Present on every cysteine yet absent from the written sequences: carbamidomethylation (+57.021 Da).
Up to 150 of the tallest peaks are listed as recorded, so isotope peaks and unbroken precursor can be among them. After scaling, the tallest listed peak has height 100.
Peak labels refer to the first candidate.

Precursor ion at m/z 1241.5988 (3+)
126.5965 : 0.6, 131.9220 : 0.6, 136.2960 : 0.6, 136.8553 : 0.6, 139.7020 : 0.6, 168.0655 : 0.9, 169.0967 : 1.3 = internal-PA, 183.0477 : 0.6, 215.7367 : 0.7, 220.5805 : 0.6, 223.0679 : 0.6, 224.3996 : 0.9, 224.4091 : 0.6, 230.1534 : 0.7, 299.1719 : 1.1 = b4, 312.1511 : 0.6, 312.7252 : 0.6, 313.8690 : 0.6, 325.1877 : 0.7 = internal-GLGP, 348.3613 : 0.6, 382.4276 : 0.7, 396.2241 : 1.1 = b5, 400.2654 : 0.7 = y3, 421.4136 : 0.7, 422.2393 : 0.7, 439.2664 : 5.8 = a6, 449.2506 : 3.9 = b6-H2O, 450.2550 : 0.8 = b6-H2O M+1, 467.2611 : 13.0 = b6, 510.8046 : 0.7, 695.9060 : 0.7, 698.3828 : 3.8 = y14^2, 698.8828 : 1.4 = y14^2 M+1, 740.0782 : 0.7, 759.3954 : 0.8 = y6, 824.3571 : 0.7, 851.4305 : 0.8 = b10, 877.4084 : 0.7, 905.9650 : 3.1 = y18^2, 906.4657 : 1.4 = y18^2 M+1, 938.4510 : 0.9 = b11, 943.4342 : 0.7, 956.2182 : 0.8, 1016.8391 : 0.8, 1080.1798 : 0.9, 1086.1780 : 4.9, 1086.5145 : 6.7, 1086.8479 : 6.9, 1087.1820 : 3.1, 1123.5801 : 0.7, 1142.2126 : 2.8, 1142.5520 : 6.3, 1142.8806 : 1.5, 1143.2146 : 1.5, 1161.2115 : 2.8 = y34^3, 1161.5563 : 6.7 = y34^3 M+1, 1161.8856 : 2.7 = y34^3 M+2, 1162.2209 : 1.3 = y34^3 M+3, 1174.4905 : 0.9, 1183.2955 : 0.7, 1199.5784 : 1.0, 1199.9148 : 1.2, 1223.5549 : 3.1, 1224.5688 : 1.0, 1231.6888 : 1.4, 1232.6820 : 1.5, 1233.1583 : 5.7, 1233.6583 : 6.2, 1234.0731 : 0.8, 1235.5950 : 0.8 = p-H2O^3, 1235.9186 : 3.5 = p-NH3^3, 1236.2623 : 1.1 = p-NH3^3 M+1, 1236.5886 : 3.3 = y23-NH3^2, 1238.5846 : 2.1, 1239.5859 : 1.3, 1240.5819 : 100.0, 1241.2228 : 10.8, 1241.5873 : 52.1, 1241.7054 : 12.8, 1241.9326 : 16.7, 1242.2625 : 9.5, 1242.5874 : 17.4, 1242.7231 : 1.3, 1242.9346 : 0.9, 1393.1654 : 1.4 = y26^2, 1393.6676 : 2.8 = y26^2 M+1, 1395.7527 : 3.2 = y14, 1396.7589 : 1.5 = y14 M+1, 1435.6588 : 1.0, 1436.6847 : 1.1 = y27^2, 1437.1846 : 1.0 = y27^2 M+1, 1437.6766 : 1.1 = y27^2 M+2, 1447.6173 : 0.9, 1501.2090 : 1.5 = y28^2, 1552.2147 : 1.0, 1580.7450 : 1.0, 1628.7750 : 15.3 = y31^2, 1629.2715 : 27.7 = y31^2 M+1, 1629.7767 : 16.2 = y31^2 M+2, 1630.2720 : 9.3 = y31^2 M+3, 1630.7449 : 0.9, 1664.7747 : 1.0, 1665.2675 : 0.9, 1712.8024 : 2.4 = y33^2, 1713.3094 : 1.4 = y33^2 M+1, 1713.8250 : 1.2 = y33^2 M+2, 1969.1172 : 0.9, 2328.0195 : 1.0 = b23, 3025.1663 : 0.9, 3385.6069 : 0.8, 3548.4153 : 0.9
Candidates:
  AGLGPAPGTESPQAEFWTDGQTEPAAAGLGVETERPK 90%
Mods: none
Formula: C162H248N44O57
Monoisotopic mass: 3721.7860 Da
Backbone bonds with an ion: 11 of 36

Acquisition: In terms of species, the sample is from Homo sapiens. Proteins were proteolysed with trypsin. Fragment ions were generated by HCD.